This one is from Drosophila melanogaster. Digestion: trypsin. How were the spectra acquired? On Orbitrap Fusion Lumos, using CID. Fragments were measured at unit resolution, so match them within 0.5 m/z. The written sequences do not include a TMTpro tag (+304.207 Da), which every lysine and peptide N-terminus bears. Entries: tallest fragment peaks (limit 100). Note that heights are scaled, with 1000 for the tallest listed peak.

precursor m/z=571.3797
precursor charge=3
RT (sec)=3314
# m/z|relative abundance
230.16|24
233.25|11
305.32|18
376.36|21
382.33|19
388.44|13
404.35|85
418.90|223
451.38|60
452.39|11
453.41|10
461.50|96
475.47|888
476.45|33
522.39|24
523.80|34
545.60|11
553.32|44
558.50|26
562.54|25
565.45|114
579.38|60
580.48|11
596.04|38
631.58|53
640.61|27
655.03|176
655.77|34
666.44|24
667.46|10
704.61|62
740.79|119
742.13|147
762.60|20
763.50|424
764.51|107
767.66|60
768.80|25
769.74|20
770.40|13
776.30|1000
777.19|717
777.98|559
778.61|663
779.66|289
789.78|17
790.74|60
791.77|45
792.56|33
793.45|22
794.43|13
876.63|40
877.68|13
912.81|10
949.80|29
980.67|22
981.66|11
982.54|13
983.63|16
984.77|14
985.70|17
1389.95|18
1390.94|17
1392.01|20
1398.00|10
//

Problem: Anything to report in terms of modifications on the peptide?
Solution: No, none.

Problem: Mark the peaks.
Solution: 376.36 (a1); 404.35 (b1); 418.90 (b2++); 451.38 (y1); 452.39 (y1 13C); 475.47 (b3++); 522.39 (y2); 523.80 (b4++); 558.50 (b5-H2O++); 565.45 (parent-H2O+++); 579.38 (y3); 580.48 (y3 13C); 596.04 (b6++); 631.58 (b7++); 655.03 (y7++); 666.44 (y4); 667.46 (y4 13C); 763.50 (y5); 764.51 (y5 13C); 876.63 (y6); 877.68 (y6 13C); 949.80 (b3)

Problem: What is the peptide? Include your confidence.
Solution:
- VKLPSGAK, 99%

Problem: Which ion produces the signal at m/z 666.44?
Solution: m/z 666.44 is y4: the last 4 residues (SGAK), charge 1+.

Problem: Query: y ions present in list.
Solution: y1, y2, y3, y4, y5, y6 and y7.

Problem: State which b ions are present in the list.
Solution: b1, b2, b3, b4, b6 and b7.

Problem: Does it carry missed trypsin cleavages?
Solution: 1, located after K2.